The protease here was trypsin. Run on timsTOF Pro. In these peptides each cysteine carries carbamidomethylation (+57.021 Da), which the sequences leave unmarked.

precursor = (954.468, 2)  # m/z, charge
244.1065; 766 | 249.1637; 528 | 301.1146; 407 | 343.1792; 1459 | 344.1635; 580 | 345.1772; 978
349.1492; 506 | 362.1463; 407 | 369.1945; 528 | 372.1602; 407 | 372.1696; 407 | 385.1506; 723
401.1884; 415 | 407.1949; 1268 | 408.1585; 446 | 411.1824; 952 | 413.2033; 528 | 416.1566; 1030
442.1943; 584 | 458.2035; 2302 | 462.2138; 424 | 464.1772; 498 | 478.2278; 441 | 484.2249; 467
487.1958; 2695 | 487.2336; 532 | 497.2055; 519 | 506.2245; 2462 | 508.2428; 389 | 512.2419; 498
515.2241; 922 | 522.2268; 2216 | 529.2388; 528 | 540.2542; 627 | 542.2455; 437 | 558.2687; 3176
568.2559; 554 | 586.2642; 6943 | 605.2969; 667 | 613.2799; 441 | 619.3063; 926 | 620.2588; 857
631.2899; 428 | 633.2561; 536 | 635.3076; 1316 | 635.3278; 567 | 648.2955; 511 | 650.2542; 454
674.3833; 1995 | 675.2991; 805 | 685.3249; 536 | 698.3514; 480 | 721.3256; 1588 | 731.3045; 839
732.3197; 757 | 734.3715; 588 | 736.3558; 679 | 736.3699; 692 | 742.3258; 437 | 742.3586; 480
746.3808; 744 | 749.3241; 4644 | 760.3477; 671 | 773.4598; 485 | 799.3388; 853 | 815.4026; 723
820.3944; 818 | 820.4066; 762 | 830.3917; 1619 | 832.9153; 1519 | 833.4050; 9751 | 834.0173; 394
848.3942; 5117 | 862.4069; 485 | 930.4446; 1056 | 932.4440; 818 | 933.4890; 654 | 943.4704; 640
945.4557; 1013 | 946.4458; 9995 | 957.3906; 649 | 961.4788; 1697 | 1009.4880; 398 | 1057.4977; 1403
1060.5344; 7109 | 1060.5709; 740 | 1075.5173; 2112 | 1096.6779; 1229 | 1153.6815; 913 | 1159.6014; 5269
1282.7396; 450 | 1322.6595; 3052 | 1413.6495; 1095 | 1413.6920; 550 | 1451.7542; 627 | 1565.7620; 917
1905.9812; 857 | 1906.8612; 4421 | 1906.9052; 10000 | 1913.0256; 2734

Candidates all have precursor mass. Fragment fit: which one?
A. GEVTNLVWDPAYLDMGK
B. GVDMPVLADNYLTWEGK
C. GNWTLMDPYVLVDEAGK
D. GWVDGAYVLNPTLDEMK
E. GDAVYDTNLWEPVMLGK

Option D, GWVDGAYVLNPTLDEMK.

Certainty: 99%
Interpreted peaks:
b2 244.1065
b3 343.1792
y3 407.1949
b4 458.2035
a5 487.2336
b5 515.2241
y4 522.2268
a6 558.2687
b6-H2O 568.2559
b6 586.2642
y5 635.3076
a7 721.3256
y6 736.3558
b7 749.3241
y7-H2O 815.4026
a8 820.3944
b8-H2O 830.3917
y15++ 832.9153
y7 833.4050
b8 848.3942
a9 933.4890
b9-H2O 943.4704
prec-H2O++ 945.4557
b9 961.4788
b10-H2O 1057.4977
y9 1060.5344
b10 1075.5173
y10 1159.6014
y11 1322.6595
y14 1565.7620